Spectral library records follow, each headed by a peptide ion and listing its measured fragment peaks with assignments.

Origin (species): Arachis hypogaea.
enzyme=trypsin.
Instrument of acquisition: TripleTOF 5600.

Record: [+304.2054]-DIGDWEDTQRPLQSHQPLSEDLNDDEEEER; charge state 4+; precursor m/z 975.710
110.0704 ... 43 Imm-H
143.1039 ... 10
145.1044 ... 9
158.0925 ... 8 y1-NH3
159.0894 ... 14 Imm-W
175.1188 ... 27 y1
183.1472 ... 23
197.1027 ... 10 internal SH-CO
201.1187 ... 10
201.1803 ... 25
211.1435 ... 8 internal PL
219.1866 ... 7
219.1964 ... 9
225.0970 ... 9 internal SH
241.0792 ... 7
266.1219 ... 8
287.1382 ... 8 y2-NH3
304.1562 ... 21 y2
304.1735 ... 7
305.2079 ... 6
322.2368 ... 7
332.1090 ... 10 internal SED
353.1657 ... 8
386.2104 ... 7
409.2154 ... 9
419.2435 ... 7
420.2355 ... 100 b1
427.2118 ... 7
433.1976 ... 13 y3
445.1986 ... 6
490.2918 ... 7
505.3246 ... 7 a2
533.3111 ... 9
533.3306 ... 11 b2
542.2283 ... 9
542.2534 ... 12
562.2510 ... 17 y4
590.3329 ... 10
685.6726 ... 9
691.2714 ... 24
691.3013 ... 23 y5
698.3427 ... 6
700.6738 ... 9
701.0354 ... 7
705.3561 ... 54
705.3892 ... 23
737.7009 ... 7 b16+++
783.4538 ... 6
806.2866 ... 7
806.3250 ... 39 y6
807.3050 ... 9
845.3560 ... 7 y14++
891.4235 ... 7
900.3716 ... 7 y15-H2O++
921.3296 ... 8
921.3494 ... 13 y7
929.9399 ... 10
964.4855 ... 13 b14-H2O++
973.4944 ... 9 b14++
973.9907 ... 11 b14++ M+1
1020.4678 ... 11
1027.5187 ... 8
1028.0000 ... 11
1033.0134 ... 7 b15-H2O++
1035.3696 ... 18
1035.3984 ... 26 y8
1041.9847 ... 8
1042.4961 ... 12
1106.0518 ... 8 b16++
1106.5305 ... 12
1135.4866 ... 7
1135.5216 ... 22 b7
1148.4220 ... 9
1148.4602 ... 32 y9
1148.4866 ... 14
1263.4371 ... 10
1263.4753 ... 17
1263.5165 ... 13 y10
1350.6315 ... 8
1374.5588 ... 6
1392.5316 ... 7 y11
1393.5626 ... 8
1461.5603 ... 10 y12-H2O
1479.5471 ... 28 y12
1479.6090 ... 10
1479.6406 ... 13
1481.5859 ... 7
1520.7100 ... 12 b10
1730.8696 ... 14 b12
1858.9165 ... 22 b13
1917.9594 ... 17 a14
1941.8707 ... 12
1945.9287 ... 22 b14
1948.9136 ... 11
2081.9946 ... 7
2083.0461 ... 22 b15
2100.0281 ... 9
2192.0396 ... 8
2211.0239 ... 22
3899.7488 ... 20
Confidence in the match: 99%